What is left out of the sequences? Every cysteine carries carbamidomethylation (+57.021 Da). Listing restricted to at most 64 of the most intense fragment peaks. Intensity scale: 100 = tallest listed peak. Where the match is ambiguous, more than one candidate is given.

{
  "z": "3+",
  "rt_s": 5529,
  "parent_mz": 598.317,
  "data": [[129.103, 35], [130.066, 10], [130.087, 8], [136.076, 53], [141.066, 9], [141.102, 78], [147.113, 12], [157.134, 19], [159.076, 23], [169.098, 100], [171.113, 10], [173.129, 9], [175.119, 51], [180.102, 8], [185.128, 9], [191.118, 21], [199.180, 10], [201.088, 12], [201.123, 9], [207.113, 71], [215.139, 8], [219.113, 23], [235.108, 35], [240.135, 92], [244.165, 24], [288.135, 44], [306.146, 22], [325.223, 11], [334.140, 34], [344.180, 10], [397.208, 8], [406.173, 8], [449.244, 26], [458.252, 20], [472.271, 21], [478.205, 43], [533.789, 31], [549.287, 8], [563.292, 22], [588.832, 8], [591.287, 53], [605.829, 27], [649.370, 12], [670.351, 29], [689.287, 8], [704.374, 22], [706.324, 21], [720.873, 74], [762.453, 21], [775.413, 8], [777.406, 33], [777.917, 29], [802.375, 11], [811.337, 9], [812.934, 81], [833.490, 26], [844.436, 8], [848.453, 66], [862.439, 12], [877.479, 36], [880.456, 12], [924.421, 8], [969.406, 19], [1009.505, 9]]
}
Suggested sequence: PAALTELAEPWRPWR [fairly high]
PTMs: none | Monoisotopic mass: 1791.9420 Da | Explained intensity: 43% | Bonds covered: 10 of 14 | Order not fixed by the main ion series: A8-E9, P10-R12, P13-W14
What each peak is:
m/z 141.102: a2
m/z 157.134: int(AL-CO)
m/z 169.098: b2
m/z 175.119: y1
m/z 185.128: int(AL)
m/z 201.088: int(AE)
m/z 215.139: int(LT)
m/z 240.135: b3
m/z 344.180: int(LTE)
m/z 449.244: y6++
m/z 458.252: y3
m/z 549.287: y8++
m/z 605.829: y9++
m/z 670.351: y10++
m/z 720.873: y11++
m/z 812.934: y13++
m/z 848.453: y14++
m/z 880.456: y6-NH3
m/z 1009.505: y7-NH3

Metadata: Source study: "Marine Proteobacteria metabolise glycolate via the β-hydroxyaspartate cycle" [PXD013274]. Sample: Paracoccus denitrificans PD1222. The proteins were cleaved with trypsin. Data were collected on Q Exactive.